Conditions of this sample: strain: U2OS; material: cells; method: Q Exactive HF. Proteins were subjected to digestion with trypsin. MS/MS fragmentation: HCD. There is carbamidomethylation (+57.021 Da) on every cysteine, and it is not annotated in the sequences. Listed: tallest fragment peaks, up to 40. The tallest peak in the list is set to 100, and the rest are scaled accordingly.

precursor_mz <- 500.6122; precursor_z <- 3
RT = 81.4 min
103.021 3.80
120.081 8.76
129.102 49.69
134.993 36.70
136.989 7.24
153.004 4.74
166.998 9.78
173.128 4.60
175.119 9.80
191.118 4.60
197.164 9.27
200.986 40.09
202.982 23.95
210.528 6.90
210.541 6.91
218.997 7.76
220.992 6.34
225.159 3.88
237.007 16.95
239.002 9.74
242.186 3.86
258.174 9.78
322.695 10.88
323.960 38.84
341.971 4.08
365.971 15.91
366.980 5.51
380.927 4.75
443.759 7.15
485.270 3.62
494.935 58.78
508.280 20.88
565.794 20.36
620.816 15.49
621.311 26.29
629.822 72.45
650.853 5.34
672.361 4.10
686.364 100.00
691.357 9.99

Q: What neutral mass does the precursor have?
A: First m/z − 1.00728, then × 3: 1498.815 Da.

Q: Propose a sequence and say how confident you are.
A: KLQDEIEEALRR (confidence 99%)

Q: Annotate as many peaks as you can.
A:
175.12,y1
225.16,b2-NH3
242.19,b2
258.17,y4²⁺
322.70,y5²⁺
443.76,y7²⁺
485.27,b4
494.94,p-NH3³⁺
508.28,y8²⁺
565.79,y9²⁺
620.82,y10-H2O²⁺
621.31,y10-NH3²⁺
629.82,y10²⁺
686.36,y11²⁺

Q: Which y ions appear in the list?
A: y1, y4, y5, y7, y8, y9, y10 and y11.